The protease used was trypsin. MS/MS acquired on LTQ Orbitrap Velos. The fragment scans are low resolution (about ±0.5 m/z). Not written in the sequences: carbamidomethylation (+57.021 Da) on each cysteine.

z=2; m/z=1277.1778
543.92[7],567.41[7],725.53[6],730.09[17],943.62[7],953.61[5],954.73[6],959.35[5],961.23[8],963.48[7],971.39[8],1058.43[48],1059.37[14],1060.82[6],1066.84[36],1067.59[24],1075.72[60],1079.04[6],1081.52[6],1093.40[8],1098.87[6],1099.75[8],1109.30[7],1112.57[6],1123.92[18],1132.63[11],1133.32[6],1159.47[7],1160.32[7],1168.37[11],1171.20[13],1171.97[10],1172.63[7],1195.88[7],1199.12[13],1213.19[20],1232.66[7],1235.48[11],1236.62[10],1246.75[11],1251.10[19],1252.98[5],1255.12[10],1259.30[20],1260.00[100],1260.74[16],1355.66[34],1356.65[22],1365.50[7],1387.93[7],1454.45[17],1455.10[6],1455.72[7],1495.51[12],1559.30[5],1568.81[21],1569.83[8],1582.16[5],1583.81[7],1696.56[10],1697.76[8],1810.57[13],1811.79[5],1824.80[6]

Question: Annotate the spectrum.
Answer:
730.09	y6+
971.39	y8+ +QL
1058.43	y9+ +S
1171.20	y10+ +L
1355.66	y12+ +AL
1454.45	y13+ +V
1568.81	y14+ +N
1696.56	y15+ +K
1810.57	y16+ +N
1075.72	y19++ +PNQ
1132.63	y20++ +N
1168.37	y21++ +A
1495.51	b14+
1365.50	b13-NH3+
1059.37	y9+ 13C
1356.65	y12+ 13C
1569.83	y14+ 13C

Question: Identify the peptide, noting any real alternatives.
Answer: FAANPNQNKNVALLSQLYHSPAR
Match probability: 0.99
Also possible: none found